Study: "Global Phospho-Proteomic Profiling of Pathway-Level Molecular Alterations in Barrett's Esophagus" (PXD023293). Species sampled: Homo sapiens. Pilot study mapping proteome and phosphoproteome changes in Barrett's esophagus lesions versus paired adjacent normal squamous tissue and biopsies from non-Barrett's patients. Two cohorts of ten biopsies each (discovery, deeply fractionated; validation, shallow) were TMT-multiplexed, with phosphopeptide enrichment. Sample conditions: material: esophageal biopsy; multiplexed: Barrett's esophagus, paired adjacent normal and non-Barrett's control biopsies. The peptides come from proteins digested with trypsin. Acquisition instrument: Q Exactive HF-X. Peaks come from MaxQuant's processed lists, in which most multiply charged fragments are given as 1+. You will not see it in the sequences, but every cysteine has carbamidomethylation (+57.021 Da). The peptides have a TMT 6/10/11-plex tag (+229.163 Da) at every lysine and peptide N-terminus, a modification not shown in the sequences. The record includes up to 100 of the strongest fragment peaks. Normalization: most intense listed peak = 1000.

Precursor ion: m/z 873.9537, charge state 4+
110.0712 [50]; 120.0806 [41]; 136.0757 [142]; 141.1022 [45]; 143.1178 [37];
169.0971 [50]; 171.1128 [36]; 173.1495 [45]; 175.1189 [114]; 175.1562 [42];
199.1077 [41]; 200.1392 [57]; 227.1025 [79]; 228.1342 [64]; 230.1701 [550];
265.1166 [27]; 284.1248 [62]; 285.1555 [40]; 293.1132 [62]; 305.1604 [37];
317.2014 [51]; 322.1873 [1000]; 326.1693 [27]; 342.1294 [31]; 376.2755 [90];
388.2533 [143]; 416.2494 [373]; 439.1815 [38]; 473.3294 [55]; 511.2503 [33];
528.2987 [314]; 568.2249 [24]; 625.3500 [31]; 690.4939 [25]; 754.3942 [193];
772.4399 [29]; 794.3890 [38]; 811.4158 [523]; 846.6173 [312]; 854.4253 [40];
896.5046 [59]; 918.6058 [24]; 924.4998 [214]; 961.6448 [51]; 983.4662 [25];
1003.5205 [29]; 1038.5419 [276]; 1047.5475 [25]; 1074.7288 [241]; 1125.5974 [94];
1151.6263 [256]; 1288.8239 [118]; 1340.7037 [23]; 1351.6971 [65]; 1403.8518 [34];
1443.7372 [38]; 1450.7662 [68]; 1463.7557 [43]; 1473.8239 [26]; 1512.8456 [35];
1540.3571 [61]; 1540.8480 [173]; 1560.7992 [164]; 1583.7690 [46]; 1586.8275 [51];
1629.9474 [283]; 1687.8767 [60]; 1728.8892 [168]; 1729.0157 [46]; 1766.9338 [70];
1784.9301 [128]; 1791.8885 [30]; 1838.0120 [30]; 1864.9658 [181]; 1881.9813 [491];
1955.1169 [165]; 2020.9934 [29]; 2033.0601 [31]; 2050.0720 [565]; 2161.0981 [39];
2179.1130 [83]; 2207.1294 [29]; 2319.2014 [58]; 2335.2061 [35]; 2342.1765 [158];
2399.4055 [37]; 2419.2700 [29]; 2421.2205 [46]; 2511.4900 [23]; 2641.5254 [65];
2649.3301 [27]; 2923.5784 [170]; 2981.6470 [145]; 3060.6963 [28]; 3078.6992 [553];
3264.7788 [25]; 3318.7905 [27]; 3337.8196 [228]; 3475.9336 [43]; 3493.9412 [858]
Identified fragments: imm F (120.0806) | imm Y (136.0757) | int. PA-CO (141.1022) | int. GI-CO (143.1178) | int. PA (169.0971) | int. GI (171.1128) | y1 (175.1189) | int. PT (199.1077) | int. IN-CO (200.1392) | int. PE (227.1025) | int. IN (228.1342) | cleaved tag (230.1701) | int. YE-CO (265.1166) | int. PEG (284.1248) | int. GIN (285.1555) | int. YE (293.1132) | y2-NH3 (305.1604) | b1 (317.2014) | y2 (322.1873) | int. PEGIN (511.2503) | b3 (528.2987) | b4 (625.3500) | b5 (754.3942) | b6-NH3 (794.3890) | b6 (811.4158) | a7 (896.5046) | b7 (924.4998) | b8 (1038.5419) | y9 (1047.5475) | b9 (1151.6263) | b11 (1443.7372) | y14 (1586.8275) | y15 (1687.8767) | y16-H2O (1766.9338) | y16 (1784.9301) | y17-NH3 (1864.9658) | y17 (1881.9813) | y19-NH3 (2033.0601) | y19 (2050.0720) | y20-H2O (2161.0981) | y20 (2179.1130) | y21 (2342.1765)
Candidates:
- SPNPEGINIYEPAPPTGPTQRPLETLGN(+0.98)FR, very strong, 98%
Mods: deamidation on N28; Formula: C153[13C]4H243N40[15N]O49; Precursor mass error: -0.9 ppm; Share of listed intensity explained: 52%; Backbone bonds with an ion: 17 of 29; Organism: Homo sapiens; Precursor neutral mass: 3491.786 Da; Residues whose order the peaks leave open: P2-N3, P12-A13, G17-R21, P22-N28